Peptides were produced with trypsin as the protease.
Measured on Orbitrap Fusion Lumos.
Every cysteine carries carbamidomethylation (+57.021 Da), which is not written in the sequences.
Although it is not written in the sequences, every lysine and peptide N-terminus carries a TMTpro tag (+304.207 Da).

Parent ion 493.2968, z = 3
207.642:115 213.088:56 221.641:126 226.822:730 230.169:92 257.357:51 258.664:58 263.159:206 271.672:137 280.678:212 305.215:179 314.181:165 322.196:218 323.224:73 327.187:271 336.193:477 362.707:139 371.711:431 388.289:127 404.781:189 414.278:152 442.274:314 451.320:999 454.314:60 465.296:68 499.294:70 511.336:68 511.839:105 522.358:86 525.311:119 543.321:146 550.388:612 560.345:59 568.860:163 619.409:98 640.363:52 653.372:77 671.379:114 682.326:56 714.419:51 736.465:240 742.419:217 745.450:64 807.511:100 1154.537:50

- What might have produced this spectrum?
  HTQAWVK [0.99]

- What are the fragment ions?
  - 451.320: y1
- 550.388: y2
- 736.465: y3
- 807.511: y4
- 442.274: b1
- 221.641: b1^2+
- 543.321: b2
- 671.379: b3
- 336.193: b3^2+
- 742.419: b4
- 371.711: b4^2+
- 525.311: b2-H2O
- 263.159: b2-H2O^2+
- 653.372: b3-H2O
- 327.187: b3-H2O^2+
- 362.707: b4-H2O^2+
- 414.278: a1
- 714.419: a4
- 305.215: tag ion